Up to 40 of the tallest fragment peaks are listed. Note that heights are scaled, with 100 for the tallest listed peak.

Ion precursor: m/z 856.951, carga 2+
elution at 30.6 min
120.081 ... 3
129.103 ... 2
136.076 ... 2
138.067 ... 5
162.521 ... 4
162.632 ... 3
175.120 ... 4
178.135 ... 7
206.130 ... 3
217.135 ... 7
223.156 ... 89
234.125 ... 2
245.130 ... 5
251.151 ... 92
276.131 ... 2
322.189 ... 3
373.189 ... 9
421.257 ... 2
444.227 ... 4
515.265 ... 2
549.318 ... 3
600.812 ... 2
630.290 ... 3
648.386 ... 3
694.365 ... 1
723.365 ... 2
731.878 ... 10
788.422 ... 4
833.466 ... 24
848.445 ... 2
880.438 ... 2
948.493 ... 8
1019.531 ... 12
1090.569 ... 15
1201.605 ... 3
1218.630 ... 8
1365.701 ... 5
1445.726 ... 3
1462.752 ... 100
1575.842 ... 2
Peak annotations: 175.120 = y1 | 322.189 = y2 | 421.257 = y3 | 549.318 = y4 | 648.386 = y5 | 833.466 = y7 | 948.493 = y8 | 1019.531 = y9 | 1090.569 = y10 | 1218.630 = y11 | 1365.701 = y12 | 1462.752 = y13 | 731.878 = y13 2+ | 1575.842 = y14 | 788.422 = y14 2+ | 251.151 = b2 | 694.365 = b6 | 880.438 = b8 | 1201.605 = y11-NH3 | 600.812 = y11-H2O 2+ | 1445.726 = y13-NH3 | 723.365 = y13-NH3 2+ | 223.156 = a2 | 848.445 = precursor-NH3 2+ | 217.135 = internal PF-CO | 245.130 = internal PF | 373.189 = internal PFQ | 444.227 = internal PFQA | 515.265 = internal PFQAA | 630.290 = internal PFQAAD | 120.081 = immonium F
Sequence: HLPFQAADGQVQVFR (confidence 99%)
Modified residues: none
Elemental formula: C78H117N23O21
Monoisotopic mass: 1711.8794 Da
Bond coverage: 13 of 14
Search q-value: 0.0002
Neutral mass: 1711.887 Da
Order taken from the database: G9-Q10

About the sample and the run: Source organism: Equus caballus. The sample: material: airway mucus from bronchoalveolar lavage fluid; extract: Alcian Blue precipitated mucus pellet, FASP tryptic digest. The protein sample was treated with trypsin for digestion. Instrument used: Q Exactive HF. Fragmentation used: HCD.